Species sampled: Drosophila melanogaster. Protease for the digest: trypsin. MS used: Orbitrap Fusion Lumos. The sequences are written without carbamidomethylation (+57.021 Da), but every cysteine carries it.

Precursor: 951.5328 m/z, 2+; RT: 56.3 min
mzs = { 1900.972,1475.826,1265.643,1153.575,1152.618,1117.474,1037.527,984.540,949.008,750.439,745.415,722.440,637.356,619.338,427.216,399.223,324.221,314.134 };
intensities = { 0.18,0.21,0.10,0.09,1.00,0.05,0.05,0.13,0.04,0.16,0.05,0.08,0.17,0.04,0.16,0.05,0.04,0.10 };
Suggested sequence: PTDLPLIPAPAAPSTEAIK
Match confidence: 90%
Alternative assignments: none in contention
Molecular formula: C87H144N20O27 | Explained intensity: 79% | Backbone bonds with an ion: 6 of 18 | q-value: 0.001 | Precursor neutral mass: 1901.051 Da
Annotation: 314.13: b3+, 399.22: a4+, 427.22: b4+, 619.34: b6-H2O+, 637.36: b6+, 722.44: a7+, 745.42: y7+, 750.44: b7+, 984.54: y10+, 1152.62: y12+, 1475.83: y15+